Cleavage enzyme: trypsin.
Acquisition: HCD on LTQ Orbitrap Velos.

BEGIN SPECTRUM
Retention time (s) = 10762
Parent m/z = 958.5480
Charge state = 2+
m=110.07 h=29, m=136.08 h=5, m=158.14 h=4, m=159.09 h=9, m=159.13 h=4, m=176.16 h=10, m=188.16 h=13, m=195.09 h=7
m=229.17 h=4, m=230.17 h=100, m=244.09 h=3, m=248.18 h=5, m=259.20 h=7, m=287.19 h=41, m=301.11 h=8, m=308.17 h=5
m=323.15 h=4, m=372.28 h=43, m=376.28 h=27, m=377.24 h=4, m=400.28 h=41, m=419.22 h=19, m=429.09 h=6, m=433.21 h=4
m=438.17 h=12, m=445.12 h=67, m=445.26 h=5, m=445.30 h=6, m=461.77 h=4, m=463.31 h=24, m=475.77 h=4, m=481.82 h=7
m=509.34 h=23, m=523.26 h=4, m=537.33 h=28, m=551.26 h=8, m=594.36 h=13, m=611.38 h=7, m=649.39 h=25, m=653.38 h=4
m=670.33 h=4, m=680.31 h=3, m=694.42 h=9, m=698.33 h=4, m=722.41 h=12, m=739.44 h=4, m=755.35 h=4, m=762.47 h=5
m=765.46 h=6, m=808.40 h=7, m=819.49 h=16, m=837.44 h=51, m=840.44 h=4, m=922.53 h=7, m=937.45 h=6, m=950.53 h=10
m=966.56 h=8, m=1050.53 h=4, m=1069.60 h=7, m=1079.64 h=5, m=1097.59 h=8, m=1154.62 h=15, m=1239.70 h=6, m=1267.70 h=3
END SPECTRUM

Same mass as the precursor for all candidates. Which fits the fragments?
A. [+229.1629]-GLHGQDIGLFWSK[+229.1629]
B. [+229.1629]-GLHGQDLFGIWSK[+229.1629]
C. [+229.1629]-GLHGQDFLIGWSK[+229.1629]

Final answer: B, [+229.1629]-GLHGQDLFGIWSK[+229.1629]. Looking at matched b and y ions, we get 15 for A, 19 for B and 14 for C.

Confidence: near certain
Fragment annotation: 230.17: cleaved tag, 837.44: b6, 372.28: a2, 287.19: b1, 400.28: b2, 110.07: imm. H, 537.33: b3, 376.28: y1, 649.39: y3, 463.31: y2, 509.34: a3, 419.22: b6++, 819.49: y5, 1154.62: b9, 594.36: b4, 438.17: int HGQD, 722.41: b5, 950.53: b7, 159.09: imm. W, 694.42: a5, 301.11: int GQD, 1097.59: b8, 966.56: y6, 922.53: a7, 259.20: a1, 195.09: int HG, 1069.60: a8, 1239.70: a10, 445.30: y2-H2O, 762.47: y4, 1079.64: y7, 308.17: int LHG, 475.77: b7++, 433.21: int DLFG, 323.15: int HGQ, 1267.70: b10, 244.09: int QD